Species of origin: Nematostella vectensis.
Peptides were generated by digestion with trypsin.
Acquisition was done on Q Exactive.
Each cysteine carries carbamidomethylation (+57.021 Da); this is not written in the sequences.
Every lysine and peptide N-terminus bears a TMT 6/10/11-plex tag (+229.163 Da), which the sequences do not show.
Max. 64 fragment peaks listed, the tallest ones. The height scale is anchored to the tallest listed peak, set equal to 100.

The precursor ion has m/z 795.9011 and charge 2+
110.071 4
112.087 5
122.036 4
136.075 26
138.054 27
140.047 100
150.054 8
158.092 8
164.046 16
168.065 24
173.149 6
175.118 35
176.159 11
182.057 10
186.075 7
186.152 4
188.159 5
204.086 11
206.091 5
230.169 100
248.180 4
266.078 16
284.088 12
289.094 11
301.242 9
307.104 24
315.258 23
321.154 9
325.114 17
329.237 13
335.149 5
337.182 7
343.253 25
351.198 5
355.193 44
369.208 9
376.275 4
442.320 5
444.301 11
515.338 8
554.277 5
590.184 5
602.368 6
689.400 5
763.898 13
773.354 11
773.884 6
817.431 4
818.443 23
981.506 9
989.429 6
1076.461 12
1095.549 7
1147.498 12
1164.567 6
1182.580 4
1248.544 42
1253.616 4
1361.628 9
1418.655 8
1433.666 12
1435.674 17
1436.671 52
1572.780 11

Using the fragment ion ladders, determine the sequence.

The precursor is at m/z 795.9011, its charge is 2+, and its neutral mass is 1589.788 Da.

y ions in order from the C-terminus, measured from water plus a proton (19.018):
y1 175.118: +156.100 = R
y? 773.354: +598.236 = an unread stretch
y? 989.429: +216.075 = a gap that could be D + T, or E + S
y? 1076.461: +87.032 = S
y? 1147.498: +71.037 = A
y? 1248.544: +101.046 = T
Delta (MH+ - last y): 342.25 = L/I with the terminal +229.16

b series, N-terminal residue first, counted from a proton (1.007):
b1 343.253: +342.246 = L/I with the terminal +229.16
b2 444.301: +101.048 = T
b3 515.338: +71.037 = A
b4 602.368: +87.030 = S
b5 689.400: +87.032 = S
b6 818.443: +129.043 = E
b7 981.506: +163.063 = Y
b8 1095.549: +114.043 = N
b9 1182.580: +87.031 = S
b10 1253.616: +71.036 = A
What remains between the final b ion and the whole peptide (MH+, less water)? 319.17 = a gap that could be R + Y

b 1253.616 plus y 175.118 differs from the neutral mass plus two protons by 163.07 = Y

Calculated mass 1589.789 Da; matched peptide ITASSEYNSAYR. These steps cannot tell L from I.

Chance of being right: 0.99
What each peak is: 230.169: whole tag | 1248.544: y11 | 175.118: y1 | 136.075: imm Y | 343.253: b1 | 315.258: a1 | 818.443: b6 | 1147.498: y10 | 1076.461: y9 | 444.301: b2 | 773.354: y6 | 981.506: b7 | 321.154: y2-NH3 | 158.092: y1-NH3 | 515.338: b3 | 1095.549: b8 | 1164.567: b9-H2O | 602.368: b4 | 989.429: y8 | 689.400: b5 | 112.087: imm R-NH3 | 1182.580: b9 | 1253.616: b10